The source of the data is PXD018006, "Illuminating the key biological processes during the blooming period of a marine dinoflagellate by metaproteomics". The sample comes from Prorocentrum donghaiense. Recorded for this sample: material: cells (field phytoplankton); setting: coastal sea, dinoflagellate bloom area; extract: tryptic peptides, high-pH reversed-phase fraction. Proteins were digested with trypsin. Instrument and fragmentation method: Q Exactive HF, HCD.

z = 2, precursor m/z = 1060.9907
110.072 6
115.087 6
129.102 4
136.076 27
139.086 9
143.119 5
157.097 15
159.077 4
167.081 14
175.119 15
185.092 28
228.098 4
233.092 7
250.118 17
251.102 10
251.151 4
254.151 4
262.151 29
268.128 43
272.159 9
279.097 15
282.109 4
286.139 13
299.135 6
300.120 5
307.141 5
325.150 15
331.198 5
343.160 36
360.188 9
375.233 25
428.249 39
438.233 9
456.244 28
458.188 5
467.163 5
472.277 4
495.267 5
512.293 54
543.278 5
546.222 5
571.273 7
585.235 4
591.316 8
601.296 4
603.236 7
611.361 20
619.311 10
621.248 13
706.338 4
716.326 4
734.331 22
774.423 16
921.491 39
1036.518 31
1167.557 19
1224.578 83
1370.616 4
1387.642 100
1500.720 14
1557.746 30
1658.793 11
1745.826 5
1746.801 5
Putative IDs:
1. YDPSTGIYGMDFYVHLSR (firm)
Modified residues: none; Formula: C97H137N23O29S; Theoretical neutral mass: 2119.9673 Da; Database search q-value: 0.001; Order not fixed by the main ion series: Y1-D2
Ions assigned: y11 at 1387.642, y10 at 1224.578, y4 at 512.293, int. PST-H2O at 268.128, y7 at 921.491, int. PSTG at 343.160, y8 at 1036.518, y13 at 1557.746, y2 at 262.151, int. PS at 185.092, int. PSTGI at 456.244, imm(Y) at 136.076, y3 at 375.233, b7 at 734.331, y5 at 611.361, y9 at 1167.557, y6 at 774.423, b2 at 279.097, int. PS-CO at 157.097, y1 at 175.119, int. PS-H2O at 167.081, y12 at 1500.720, b6 at 621.248, int. PST at 286.139, y14 at 1658.793, int. PSTGIY at 619.311, a2 at 251.102, int. TGI at 272.159, b6-H2O at 603.236, imm(H) at 110.072, y15 at 1745.826, b5-H2O at 546.222, int. DPS at 300.120, y4-NH3 at 495.267, a7 at 706.338, int. TG at 159.077, int. HL at 251.151, int. TGI-H2O at 254.151, b7-H2O at 716.326, int. DPS-H2O at 282.109, y11-NH3 at 1370.616